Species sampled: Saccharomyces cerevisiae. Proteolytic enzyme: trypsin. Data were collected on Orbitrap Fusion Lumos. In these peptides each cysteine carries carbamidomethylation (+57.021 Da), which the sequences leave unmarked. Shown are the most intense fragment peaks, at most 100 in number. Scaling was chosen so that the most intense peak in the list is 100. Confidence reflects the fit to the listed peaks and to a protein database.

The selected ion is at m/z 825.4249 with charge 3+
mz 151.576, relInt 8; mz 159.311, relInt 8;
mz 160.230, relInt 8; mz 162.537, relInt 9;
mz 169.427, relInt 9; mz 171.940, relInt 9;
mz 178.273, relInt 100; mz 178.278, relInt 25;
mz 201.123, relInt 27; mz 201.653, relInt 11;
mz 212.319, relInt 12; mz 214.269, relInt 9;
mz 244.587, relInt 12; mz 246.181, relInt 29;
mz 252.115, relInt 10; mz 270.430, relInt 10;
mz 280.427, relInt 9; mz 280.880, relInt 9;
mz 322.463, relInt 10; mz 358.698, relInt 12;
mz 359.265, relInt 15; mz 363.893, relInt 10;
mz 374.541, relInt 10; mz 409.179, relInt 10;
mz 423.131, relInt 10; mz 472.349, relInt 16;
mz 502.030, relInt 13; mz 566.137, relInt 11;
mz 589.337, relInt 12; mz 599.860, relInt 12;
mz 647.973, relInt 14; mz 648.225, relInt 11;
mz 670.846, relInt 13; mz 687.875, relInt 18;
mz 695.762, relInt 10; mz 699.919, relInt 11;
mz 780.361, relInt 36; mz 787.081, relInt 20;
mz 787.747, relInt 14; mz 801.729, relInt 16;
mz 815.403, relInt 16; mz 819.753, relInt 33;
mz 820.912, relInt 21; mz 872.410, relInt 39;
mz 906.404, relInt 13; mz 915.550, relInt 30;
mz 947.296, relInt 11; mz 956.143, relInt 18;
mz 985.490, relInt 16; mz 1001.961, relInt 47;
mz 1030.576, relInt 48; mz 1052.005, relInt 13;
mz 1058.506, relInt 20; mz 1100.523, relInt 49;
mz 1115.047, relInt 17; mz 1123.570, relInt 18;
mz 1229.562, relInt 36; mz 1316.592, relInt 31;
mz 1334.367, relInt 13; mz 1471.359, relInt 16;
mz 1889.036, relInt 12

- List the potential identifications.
  DLAERASELDESKDSIQDLIVK, probability 0.99

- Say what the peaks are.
  a2+ 201.123
y2+ 246.181
y3+ 359.265
y4+ 472.349
y12++ 687.875
b14++ 780.361
y21+++ 787.081
precursor-NH3+++ 819.753
b8+ 872.410
y8+ 915.550
b9+ 985.490
b18++ 1001.961
y9+ 1030.576
b19++ 1058.506
b10+ 1100.523
b20++ 1115.047
y20++ 1123.570
b11+ 1229.562
b12+ 1316.592